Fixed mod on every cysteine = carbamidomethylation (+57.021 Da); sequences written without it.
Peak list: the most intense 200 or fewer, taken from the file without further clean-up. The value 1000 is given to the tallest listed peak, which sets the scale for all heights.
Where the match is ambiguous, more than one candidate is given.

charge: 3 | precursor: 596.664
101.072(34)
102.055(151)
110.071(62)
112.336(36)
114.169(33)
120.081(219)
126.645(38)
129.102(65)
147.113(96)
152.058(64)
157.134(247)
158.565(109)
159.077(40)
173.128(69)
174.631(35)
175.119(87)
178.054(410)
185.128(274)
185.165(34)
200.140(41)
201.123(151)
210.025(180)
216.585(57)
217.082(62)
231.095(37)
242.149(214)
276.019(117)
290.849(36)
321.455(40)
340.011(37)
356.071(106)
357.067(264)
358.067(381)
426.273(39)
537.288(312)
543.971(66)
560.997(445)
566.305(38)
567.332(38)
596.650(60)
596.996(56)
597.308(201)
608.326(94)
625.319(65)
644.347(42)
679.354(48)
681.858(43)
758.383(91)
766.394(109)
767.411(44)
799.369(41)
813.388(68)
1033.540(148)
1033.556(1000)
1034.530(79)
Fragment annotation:
| m/z | ion |
|---|---|
| 175.119 | y_1 |
| 537.288 | y_4 |
| 608.326 | y_5 |
| 766.394 | y_7 |
| 1033.556 | y_10 |
| 625.319 | y_12++ |
| 681.858 | y_13++ |
| 185.128 | b_2 |
| 426.273 | b_4 |
| 157.134 | a_2 |
| 101.072 | imm(Q) |
| 102.055 | imm(E) |
| 110.071 | imm(H) |
Rank 1: ALLQISEPGLSAAPHQR
Match probability: 99%
Modified residues: none
Formula: C78H130N24O24
Monoisotopic mass: 1786.9690 Da
Intensity explained: 36%
Bond coverage: 8 of 16
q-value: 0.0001
Species: Escherichia coli
Measured neutral mass: 1786.970 Da
Order not shown by the fragments: A1-L2, L3-Q4, S6-E7, P8-L10, S11-A12, P14-Q16

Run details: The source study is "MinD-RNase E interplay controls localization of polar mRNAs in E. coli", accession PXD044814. The material is from Escherichia coli. Minicells purified and lysed; anti-GFP pull-down of MS2-GFP-bound mRNA-protein complexes; on-bead trypsin digestion, C18 stage tips; nano-UPLC (Easy-nLC1000) 240-min gradient on Q Exactive Plus, HCD; MaxQuant/Perseus analysis. Cleaved with trypsin. Which instrument? Q Exactive Plus. Note that fragments of known charge are reported as if singly charged.